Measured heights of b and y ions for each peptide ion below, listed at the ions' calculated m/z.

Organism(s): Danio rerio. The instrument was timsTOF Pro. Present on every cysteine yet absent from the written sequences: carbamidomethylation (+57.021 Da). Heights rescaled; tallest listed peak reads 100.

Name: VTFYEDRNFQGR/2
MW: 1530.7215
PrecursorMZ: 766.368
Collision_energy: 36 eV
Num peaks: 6
348.19 30 b_3
360.20 34 y_3
507.27 100 y_4
621.31 34 y_5
755.32 36 b_6
911.43 42 b_7

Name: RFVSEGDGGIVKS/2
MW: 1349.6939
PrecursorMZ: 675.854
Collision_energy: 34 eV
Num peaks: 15
333.21 52 y_3
403.25 60 b_3
490.28 17 b_4
503.32 38 y_5
560.34 79 y_6
619.32 32 b_5
675.37 22 y_7
676.34 100 b_6
732.39 94 y_8
791.37 43 b_7
905.41 29 b_9
948.46 41 y_10
1018.50 79 b_10
1047.53 35 y_11
1117.56 16 b_11

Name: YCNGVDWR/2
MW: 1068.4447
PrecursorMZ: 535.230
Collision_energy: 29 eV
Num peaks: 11
324.10 17 b_2
361.20 100 y_2
438.14 10 b_3
476.23 17 y_3
495.17 2 b_4
575.29 13 y_4
594.23 5 b_5
632.32 10 y_5
709.26 3 b_6
746.36 11 y_6
906.39 12 y_7

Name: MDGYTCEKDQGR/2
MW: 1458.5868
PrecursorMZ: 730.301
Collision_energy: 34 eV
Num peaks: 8
360.20 100 y_3
467.16 12 b_4
475.23 12 y_4
603.32 34 y_5
732.36 36 y_6
892.39 31 y_7
993.44 34 y_8
1100.40 9 b_9

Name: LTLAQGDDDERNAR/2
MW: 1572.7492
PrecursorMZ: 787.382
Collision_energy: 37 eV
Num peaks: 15
246.16 41 y_2
328.22 62 b_3
360.20 100 y_3
399.26 16 b_4
516.30 46 y_4
527.32 33 b_5
584.34 38 b_6
645.34 51 y_5
699.37 17 b_7
760.37 29 y_6
814.39 39 b_8
875.40 38 y_7
929.42 64 b_9
1047.44 38 y_9
1175.50 67 y_10

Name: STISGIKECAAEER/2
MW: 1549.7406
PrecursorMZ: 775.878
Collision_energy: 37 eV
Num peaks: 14
302.17 40 b_3
304.16 100 y_2
389.20 42 b_4
446.22 42 b_5
504.24 94 y_4
559.31 19 b_6
575.28 60 y_5
735.31 19 y_6
816.45 67 b_8
864.35 83 y_7
992.45 23 y_8
1105.53 19 y_9
1162.55 44 y_10
1249.58 88 y_11